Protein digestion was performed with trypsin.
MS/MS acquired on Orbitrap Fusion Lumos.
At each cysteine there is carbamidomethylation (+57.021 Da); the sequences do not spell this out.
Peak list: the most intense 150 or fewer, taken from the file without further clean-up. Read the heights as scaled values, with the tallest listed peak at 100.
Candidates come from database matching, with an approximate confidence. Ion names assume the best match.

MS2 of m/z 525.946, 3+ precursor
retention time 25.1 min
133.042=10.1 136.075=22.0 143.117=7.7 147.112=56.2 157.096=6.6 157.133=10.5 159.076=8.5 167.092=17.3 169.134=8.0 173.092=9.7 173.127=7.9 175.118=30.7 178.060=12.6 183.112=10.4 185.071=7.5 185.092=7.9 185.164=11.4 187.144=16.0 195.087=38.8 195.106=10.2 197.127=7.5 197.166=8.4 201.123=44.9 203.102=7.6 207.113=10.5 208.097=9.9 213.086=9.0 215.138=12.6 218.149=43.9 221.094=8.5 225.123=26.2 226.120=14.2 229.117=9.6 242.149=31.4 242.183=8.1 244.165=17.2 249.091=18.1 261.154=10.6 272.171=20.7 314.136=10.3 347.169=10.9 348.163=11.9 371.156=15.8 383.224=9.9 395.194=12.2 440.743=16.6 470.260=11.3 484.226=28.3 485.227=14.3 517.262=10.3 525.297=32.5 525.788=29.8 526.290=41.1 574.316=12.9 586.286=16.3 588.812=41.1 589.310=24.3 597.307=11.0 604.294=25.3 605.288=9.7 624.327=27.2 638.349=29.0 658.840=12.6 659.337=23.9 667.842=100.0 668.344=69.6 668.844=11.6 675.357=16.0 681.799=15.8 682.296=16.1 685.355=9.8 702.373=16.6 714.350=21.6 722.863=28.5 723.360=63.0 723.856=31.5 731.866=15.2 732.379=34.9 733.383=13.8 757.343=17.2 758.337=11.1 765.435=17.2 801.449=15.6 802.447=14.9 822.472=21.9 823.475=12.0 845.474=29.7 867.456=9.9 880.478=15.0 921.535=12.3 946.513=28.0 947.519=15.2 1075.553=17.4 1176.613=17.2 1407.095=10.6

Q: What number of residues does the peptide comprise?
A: 14 residues long.

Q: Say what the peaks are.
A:
147.112 → y1
159.076 → int(SA)
173.092 → int(AT)
187.144 → int(TL-CO)
197.127 → int(TL-H2O)
201.123 → y2-NH3
215.138 → int(TL)
218.149 → y2
225.123 → b2-NH3
242.149 → b2
586.286 → y5-H2O
588.812 → y10(2+)
589.310 → y10(2+) iso1
604.294 → y5
624.327 → y11(2+)
658.840 → y12-H2O(2+)
659.337 → y12-NH3(2+)
667.842 → y12(2+)
668.344 → y12(2+) iso1
668.844 → y12(2+) iso2
722.863 → y13-H2O(2+)
723.360 → y13-NH3(2+)
723.856 → y13-NH3(2+) iso1
731.866 → y13(2+)
732.379 → y6
733.383 → y6 iso1
845.474 → y7
946.513 → y8
947.519 → y8 iso1
1075.553 → y9
1176.613 → y10

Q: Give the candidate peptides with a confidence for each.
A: LQSATETLKEQEAK
Match confidence: 99%

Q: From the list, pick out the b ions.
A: b2.